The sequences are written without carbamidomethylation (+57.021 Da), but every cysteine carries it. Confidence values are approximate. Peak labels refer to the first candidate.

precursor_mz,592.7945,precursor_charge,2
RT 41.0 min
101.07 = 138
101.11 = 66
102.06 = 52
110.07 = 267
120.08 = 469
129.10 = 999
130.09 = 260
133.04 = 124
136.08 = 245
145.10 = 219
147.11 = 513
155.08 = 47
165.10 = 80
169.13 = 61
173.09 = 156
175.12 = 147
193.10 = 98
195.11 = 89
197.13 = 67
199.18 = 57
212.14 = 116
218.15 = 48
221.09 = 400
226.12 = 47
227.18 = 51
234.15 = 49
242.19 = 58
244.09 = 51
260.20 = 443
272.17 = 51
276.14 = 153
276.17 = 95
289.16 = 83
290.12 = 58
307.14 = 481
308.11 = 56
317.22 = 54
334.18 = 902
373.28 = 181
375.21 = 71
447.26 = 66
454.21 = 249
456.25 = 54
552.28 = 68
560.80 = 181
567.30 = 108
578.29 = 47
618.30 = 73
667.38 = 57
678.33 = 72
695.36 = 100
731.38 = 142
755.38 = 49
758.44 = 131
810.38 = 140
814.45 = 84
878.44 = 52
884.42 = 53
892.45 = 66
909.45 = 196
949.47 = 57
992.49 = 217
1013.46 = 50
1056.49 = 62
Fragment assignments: 147.11 [y1] | 307.14 [y2] | 454.21 [y3] | 567.30 [y4] | 695.36 [y5] | 810.38 [y6] | 909.45 [y7] | 1056.49 [y8] | 276.14 [b2] | 375.21 [b3] | 618.30 [b5] | 731.38 [b6] | 878.44 [b7] | 129.10 [y1-H2O] | 130.09 [y1-NH3] | 290.12 [y2-NH3] | 678.33 [y5-NH3] | 992.49 [y8-CH4SO] | 212.14 [b2-CH4SO] | 667.38 [b6-CH4SO] | 814.45 [b7-CH4SO] | 101.11 [a1] | 560.80 [p-CH4SO^2+] | 456.25 [int VDQL] | 101.07 [imm(Q)] | 120.08 [imm(F)] | 133.04 [imm(C(cam))]
Interpretation: KM(+15.99)VDQLFCK
Confidence: secure, 99%
Formula: C51H85N13O15S2 | Precursor error: +1.3 ppm | Protein match: General transcription factor II-I (GTF2I, P78347) | Species: Homo sapiens | Precursor neutral mass: 1183.574 Da

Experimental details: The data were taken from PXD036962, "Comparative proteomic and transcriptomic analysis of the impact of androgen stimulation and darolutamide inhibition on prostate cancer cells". Sample organism: Homo sapiens. Recorded for this sample: strain: VCaP; material: prostate cancer cell line. Protease used: trypsin. Instrument and fragmentation method: Q Exactive Plus, HCD.